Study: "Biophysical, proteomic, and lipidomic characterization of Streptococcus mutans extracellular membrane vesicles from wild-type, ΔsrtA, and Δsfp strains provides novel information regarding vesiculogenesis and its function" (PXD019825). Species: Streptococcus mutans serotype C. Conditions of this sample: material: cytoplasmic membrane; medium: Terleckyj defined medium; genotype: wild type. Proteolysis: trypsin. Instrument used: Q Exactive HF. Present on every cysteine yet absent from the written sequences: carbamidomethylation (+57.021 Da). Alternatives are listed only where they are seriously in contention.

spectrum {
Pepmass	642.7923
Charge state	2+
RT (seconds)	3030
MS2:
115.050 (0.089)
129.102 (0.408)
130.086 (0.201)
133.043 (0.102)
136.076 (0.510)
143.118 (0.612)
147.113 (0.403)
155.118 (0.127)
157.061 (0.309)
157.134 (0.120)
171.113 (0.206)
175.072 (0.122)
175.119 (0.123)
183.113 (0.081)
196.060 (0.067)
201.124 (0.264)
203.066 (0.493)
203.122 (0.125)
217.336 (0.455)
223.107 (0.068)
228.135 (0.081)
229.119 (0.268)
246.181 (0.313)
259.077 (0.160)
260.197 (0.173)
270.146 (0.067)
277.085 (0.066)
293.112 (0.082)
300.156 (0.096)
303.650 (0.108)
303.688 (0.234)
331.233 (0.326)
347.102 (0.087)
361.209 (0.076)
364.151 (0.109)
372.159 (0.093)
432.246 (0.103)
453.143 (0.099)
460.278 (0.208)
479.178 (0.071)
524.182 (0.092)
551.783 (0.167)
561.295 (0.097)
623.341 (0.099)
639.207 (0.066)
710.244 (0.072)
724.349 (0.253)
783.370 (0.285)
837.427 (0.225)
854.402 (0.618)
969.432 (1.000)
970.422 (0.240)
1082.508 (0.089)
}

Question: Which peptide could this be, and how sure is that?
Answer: SDIDACYEALK, 99%

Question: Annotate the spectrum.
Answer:
| m/z | ion |
|---|---|
| 129.102 | y1-H2O |
| 130.086 | y1-NH3 |
| 133.043 | Imm-C(cam) |
| 136.076 | Imm-Y |
| 147.113 | y1 |
| 175.072 | a2 |
| 201.124 | int. DI-CO |
| 203.066 | b2 |
| 229.119 | int. DI |
| 260.197 | y2 |
| 293.112 | int. YE |
| 300.156 | int. IDA |
| 331.233 | y3 |
| 347.102 | int. DAC |
| 364.151 | int. YEA |
| 453.143 | int. CYE |
| 460.278 | y4 |
| 524.182 | int. ACYE |
| 623.341 | y5 |
| 783.370 | y6 |
| 854.402 | y7 |
| 969.432 | y8 |
| 1082.508 | y9 |

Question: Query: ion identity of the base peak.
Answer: The peak at m/z 969.432 is the ion y8, which here means the last 8 residues (DACYEALK), charge 1+.

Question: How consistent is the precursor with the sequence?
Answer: The theoretical m/z is 642.7925, which gives an error of -0.2 ppm.